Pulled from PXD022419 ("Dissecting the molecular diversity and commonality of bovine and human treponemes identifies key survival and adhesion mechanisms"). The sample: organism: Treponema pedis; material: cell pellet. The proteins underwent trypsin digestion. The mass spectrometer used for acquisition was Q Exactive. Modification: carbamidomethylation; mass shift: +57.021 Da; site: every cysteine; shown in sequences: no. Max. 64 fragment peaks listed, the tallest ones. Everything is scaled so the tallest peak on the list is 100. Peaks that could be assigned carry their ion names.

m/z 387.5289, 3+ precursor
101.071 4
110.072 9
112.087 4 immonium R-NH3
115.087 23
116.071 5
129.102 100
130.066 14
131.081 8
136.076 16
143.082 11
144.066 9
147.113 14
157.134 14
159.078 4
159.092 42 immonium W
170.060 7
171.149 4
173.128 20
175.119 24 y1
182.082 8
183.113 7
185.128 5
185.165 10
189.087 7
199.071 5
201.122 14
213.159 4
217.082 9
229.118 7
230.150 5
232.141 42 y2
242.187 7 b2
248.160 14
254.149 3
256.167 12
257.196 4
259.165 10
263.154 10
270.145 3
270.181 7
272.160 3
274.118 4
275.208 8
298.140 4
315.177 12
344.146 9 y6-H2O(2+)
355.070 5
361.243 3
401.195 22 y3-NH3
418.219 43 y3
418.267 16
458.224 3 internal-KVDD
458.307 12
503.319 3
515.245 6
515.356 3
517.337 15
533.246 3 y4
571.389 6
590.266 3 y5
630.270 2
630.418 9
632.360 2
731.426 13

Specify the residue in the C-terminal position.
Arginine, R.

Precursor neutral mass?
Computed: 1159.565 Da. Method: (m/z − 1.00728) × 3.

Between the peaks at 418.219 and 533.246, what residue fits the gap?
It works out to 115.027, which fits aspartate (D) (residue mass 115.027).

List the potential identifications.
IKVDDGDWGR, probability 99%

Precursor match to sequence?
Theory gives m/z 387.5280; the error is then +2.3 ppm.

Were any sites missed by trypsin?
1, on the C-terminal side of K2.

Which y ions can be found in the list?
y1, y2, y3, y4 and y5.

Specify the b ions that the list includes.
b2.